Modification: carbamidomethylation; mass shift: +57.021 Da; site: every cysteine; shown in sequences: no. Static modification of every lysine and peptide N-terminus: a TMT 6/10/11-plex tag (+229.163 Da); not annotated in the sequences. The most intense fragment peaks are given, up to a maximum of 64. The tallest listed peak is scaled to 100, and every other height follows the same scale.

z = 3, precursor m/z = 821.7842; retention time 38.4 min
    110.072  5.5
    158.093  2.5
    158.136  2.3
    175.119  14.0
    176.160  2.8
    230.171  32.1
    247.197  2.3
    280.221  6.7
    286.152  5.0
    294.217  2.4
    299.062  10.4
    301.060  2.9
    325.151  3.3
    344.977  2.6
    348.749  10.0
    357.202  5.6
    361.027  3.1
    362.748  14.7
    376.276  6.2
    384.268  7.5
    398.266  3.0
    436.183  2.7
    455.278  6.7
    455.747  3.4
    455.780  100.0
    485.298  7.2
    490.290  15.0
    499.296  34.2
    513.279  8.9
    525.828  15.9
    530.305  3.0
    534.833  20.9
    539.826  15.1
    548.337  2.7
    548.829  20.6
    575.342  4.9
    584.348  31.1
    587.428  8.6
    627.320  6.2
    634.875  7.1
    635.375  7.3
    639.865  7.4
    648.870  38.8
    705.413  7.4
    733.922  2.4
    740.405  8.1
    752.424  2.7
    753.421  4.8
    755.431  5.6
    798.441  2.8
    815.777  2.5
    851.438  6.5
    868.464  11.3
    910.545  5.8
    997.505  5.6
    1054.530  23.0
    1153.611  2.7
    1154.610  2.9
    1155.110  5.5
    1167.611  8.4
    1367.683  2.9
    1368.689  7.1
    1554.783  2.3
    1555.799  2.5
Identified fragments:
mz,ion
175.119,y1 +R
530.305,y4 +NLQ
627.320,y5 +D(-18.01)
740.405,y6 +I
868.464,y7 +Q
997.505,y8 +E
1054.530,y9 +G
1167.611,y10 +L
1367.683,y12 +AE
587.428,b1 +K
294.217,b1++
362.748,b2++ +H
398.266,b3++ +A
910.545,b4 +D
455.780,b4++
499.296,b5++ +S
548.829,b6++ +V
584.348,b7++ +A
648.870,b8++ +E
705.413,b9++ +L
733.922,b10++ +G
798.441,b11++ +E
158.093,y1-NH3
286.152,y2-NH3
513.279,y4-NH3
851.438,y7-NH3
490.290,b5-H2O++
539.826,b6-H2O++
575.342,b7-H2O++
639.865,b8-H2O++
815.777,precursor-H2O+++
325.151,internal ID(-18.01)N
110.072,imm H
230.171,cleaved tag
Best match: KHADSVAELGEQID(-18.01)NLQR - probable, 90%
Calculated mass: 2462.3283 Da; Intensity explained: 73%; Cleavages seen: 15 of 17; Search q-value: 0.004; Measured neutral mass: 2462.331 Da; Order not shown by the fragments: N15-Q17

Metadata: The sample under study is from Mus musculus. Digestion enzyme: trypsin. Instrument: Q Exactive; fragmentation: HCD.